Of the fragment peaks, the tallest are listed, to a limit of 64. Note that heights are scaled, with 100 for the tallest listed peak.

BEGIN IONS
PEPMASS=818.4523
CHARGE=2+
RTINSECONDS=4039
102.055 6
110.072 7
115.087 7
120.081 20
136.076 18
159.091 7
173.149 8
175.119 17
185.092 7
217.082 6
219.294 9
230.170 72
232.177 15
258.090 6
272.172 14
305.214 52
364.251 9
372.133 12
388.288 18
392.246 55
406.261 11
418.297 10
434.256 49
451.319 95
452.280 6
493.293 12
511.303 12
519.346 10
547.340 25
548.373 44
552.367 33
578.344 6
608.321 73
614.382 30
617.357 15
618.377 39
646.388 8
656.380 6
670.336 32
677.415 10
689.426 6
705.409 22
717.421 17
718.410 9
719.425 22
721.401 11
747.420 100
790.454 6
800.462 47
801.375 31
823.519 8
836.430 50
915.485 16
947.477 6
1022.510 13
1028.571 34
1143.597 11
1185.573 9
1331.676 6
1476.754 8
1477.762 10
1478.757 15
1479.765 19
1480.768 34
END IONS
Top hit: [+304.2071]-STN[+0.9840]LDWYK[+304.2071]
Match confidence: firm
Elemental formula: C63[13C]14H116N12[15N]4O22
Share of listed intensity explained: 39%
Cleavages seen: 7 of 7
Neutral mass: 1634.890 Da
What each peak is: 136.076 (imm. Y), 159.091 (imm. W), 305.214 (cleaved tag), 364.251 (a1+), 392.246 (b1+), 451.319 (y1+), 493.293 (b2+), 608.321 (b3+), 614.382 (y2+), 721.401 (b4+), 800.462 (y3+), 836.430 (b5+), 915.485 (y4+), 1022.510 (b6+), 1028.571 (y5+), 1143.597 (y6+), 1185.573 (b7+)

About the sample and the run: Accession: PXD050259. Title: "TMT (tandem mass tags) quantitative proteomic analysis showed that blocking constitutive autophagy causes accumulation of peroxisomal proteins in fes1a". The sample was sourced from Arabidopsis thaliana. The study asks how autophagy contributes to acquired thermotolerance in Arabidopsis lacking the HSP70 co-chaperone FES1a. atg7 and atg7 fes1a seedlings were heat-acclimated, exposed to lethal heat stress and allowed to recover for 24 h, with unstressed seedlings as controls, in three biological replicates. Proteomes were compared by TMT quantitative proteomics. Experimental condition: material: seedlings; medium: MS solid medium. Digestion of the proteins employed trypsin. Instrument and fragmentation method: Q Exactive HF, HCD.